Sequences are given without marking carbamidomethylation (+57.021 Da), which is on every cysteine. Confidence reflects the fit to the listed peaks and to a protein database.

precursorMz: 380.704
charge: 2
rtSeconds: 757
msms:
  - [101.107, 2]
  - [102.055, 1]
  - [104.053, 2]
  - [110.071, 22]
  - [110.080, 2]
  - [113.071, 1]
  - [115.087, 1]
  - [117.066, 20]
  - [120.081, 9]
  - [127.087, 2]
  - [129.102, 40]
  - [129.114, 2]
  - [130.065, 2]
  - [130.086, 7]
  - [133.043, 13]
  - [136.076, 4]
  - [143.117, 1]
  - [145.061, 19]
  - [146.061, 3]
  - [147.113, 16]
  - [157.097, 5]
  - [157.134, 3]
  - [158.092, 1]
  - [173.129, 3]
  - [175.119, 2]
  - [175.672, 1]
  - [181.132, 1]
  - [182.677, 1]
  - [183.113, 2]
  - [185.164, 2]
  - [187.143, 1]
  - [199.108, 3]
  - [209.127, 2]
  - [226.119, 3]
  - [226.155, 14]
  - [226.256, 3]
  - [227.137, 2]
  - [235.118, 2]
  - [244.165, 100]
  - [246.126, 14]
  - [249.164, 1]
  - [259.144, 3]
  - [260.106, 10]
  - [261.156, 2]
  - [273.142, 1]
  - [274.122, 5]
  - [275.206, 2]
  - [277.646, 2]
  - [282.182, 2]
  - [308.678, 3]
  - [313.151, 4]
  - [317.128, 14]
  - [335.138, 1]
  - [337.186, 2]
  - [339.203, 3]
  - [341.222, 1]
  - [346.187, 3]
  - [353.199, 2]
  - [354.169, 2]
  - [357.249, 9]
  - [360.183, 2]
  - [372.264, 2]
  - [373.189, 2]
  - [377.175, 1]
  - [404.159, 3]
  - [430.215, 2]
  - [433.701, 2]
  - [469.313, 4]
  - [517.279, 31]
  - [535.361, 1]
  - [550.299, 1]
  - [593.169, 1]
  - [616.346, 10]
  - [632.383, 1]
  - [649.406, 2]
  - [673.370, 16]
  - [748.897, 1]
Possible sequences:
- SGVCIPK | 99%
Modified residues: only the fixed ones
Chemical formula: C32H57N9O10S
Calculated monoisotopic mass: 759.3949 Da
Explained intensity: 74%
Bonds covered: 6 of 6
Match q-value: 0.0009
Observed mass: 759.393 Da
Residues whose order the peaks leave open: none
Peak labels:
101.107: K immonium
117.066: a2
129.102: y1-H2O
130.086: y1-NH3
133.043: C(cam) immonium
145.061: b2
147.113: y1
157.097: internal-GV
226.119: b3-H2O
226.155: y2-H2O
227.137: y2-NH3
244.165: y2
246.126: internal-CI-CO
259.144: y4++
260.106: internal-VC
274.122: internal-CI
308.678: y5++
317.128: internal-GVC
337.186: y6++
357.249: y3
373.189: internal-VCI
404.159: b4
430.215: internal-GVCI
517.279: y4
616.346: y5
673.370: y6

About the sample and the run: The digesting enzyme was trypsin. Note that the instrument was Orbitrap Exploris 480.